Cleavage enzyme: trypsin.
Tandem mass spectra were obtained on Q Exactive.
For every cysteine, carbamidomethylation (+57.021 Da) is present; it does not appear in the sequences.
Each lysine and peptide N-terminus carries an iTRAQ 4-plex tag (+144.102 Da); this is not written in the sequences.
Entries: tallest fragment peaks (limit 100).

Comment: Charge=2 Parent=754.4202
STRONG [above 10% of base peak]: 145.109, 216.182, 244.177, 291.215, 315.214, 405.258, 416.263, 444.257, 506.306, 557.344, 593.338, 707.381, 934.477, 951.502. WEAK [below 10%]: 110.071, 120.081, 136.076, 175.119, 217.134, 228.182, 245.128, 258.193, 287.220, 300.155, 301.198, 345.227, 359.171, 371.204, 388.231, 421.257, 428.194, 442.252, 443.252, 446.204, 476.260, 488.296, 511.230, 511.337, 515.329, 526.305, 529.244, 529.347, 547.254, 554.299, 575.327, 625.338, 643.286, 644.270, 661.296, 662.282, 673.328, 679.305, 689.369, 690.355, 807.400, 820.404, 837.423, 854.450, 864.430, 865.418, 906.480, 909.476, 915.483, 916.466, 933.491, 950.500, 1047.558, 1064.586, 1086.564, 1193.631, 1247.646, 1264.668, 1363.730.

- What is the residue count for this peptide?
  Length: 11 residues.

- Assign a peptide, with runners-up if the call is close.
  VAEIPFNSTNK
Confidence in the match: very strong

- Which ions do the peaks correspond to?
  120.081: immonium F, 145.109: intact tag, 216.182: a1, 217.134: int PF-28, 244.177: b1, 245.128: int PF, 287.220: a2, 291.215: y1, 315.214: b2, 359.171: int PFN, 388.231: y2-17, 405.258: y2, 416.263: a3, 444.257: b3, 446.204: int PFNS, 476.260: y7^2, 488.296: y3-18, 506.306: y3, 529.347: a4, 547.254: int PFNST, 557.344: b4, 575.327: y4-18, 593.338: y4, 661.296: int PFNSTN, 689.369: y5-18, 690.355: y5-17, 707.381: y5, 837.423: y6-17, 854.450: y6, 933.491: y7-18, 934.477: y7-17, 951.502: y7, 1047.558: y8-17, 1064.586: y8, 1086.564: b9-17, 1193.631: y9, 1247.646: y10-17, 1264.668: y10

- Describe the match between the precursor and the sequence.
  The calculated m/z equals 754.4216; accordingly, the error equals -1.8 ppm.

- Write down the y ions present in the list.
  y1, y2, y3, y4, y5, y6, y7, y8, y9 and y10.